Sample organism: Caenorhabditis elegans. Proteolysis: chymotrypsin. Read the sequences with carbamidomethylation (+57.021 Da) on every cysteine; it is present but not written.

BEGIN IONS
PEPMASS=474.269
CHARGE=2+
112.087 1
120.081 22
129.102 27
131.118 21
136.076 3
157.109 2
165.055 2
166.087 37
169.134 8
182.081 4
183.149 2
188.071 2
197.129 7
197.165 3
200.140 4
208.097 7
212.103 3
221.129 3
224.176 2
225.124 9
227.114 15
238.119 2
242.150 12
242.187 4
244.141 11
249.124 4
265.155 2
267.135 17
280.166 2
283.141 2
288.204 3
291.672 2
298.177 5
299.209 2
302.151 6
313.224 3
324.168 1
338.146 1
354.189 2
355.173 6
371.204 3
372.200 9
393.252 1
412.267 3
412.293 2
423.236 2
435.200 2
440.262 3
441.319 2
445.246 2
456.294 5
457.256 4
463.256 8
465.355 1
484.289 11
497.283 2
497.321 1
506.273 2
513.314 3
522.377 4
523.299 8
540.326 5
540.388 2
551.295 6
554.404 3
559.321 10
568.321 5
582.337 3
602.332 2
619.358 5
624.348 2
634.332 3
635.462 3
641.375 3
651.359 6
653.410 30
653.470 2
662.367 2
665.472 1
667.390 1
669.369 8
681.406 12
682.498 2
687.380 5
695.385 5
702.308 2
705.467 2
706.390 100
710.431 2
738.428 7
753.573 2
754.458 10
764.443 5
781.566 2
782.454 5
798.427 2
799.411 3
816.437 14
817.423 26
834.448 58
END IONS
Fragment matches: y1 = 166.087 | y2 = 267.135 | y4 = 463.256 | y5 = 619.358 | y6 = 706.390 | y7 = 834.448 | b2 = 242.150 | b5 = 582.337 | b5²⁺ = 291.672 | b6 = 681.406 | b7 = 782.454 | y2-H2O = 249.124 | y4-H2O = 445.246 | y5-NH3 = 602.332 | y7-H2O = 816.437 | y7-NH3 = 817.423 | b2-NH3 = 225.124 | b7-H2O = 764.443 | a6 = 653.410 | a7 = 754.458 | PV-CO internal = 169.134 | PV internal = 197.129 | SR internal = 244.141 | PVT-H2O internal = 280.166 | PVT internal = 298.177 | QSR-H2O internal = 354.189 | QSR internal = 372.200 | SRPV internal = 440.262 | imm R-NH3 = 112.087 | imm F = 120.081
Plausible peptides:
* IQSRPVTF (0.99)
Molecular formula: C43H70N12O12
Calculated mass: 946.5236 Da
Intensity explained: 60%
Backbone bonds with an ion: 7 of 7
From protein: Vitellogenin-6 (vit-6, P18948)
Species: Caenorhabditis elegans